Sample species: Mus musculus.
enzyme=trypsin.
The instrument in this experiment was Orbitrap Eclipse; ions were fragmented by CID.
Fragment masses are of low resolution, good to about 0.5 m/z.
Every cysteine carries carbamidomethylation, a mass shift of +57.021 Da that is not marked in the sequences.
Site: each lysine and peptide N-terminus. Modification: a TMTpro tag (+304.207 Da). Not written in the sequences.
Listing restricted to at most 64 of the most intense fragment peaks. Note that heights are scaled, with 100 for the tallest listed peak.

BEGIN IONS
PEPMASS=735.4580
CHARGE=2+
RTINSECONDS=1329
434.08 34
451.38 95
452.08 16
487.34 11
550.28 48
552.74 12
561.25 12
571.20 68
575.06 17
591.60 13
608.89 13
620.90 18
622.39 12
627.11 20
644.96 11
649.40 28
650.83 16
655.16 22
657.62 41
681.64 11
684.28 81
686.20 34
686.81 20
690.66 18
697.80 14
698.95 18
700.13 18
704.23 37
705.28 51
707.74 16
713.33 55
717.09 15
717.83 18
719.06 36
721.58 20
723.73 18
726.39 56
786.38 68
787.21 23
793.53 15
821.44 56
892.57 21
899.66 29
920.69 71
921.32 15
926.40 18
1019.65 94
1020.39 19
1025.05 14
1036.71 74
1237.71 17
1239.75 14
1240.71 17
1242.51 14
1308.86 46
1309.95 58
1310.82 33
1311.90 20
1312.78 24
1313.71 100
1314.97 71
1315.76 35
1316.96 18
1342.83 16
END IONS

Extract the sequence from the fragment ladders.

Precursor neutral mass is 1468.901 Da (m/z 735.4580, charge state 2+).

In the y series, reading runs from the C-terminus and begins at water plus a proton (19.018):
y1 451.38: +432.36 = K(+304.21)
y2 550.28: +98.90 = V
y3 649.40: +99.12 = V
y4 786.38: +136.98 = H
y5 899.66: +113.28 = L/I
y6 1036.71: +137.05 = H
Step from the last y ion to MH+: 433.20 = E with the terminal +304.21

We read the b series from the N-terminus, starting from a proton (1.007):
b1 434.08: +433.07 = E with the terminal +304.21
b2 571.20: +137.12 = H
b3 684.28: +113.08 = L/I
b4 821.44: +137.16 = H
b5 920.69: +99.25 = V
b6 1019.65: +98.96 = V
The last b ion falls 432.25 short of MH+ minus water, which corresponds to K(+304.21)

The peptide EHLHVVK is the match, with a theoretical mass of 1468.901 Da. Note that the steps do not separate L from I.

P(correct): 99%
Ion assignments:
m/z 434.08: b1
m/z 451.38: y1
m/z 550.28: y2
m/z 571.20: b2
m/z 649.40: y3
m/z 684.28: b3
m/z 726.39: parent-H2O++
m/z 786.38: y4
m/z 787.21: y4 isotope
m/z 821.44: b4
m/z 899.66: y5
m/z 920.69: b5
m/z 1019.65: b6
m/z 1036.71: y6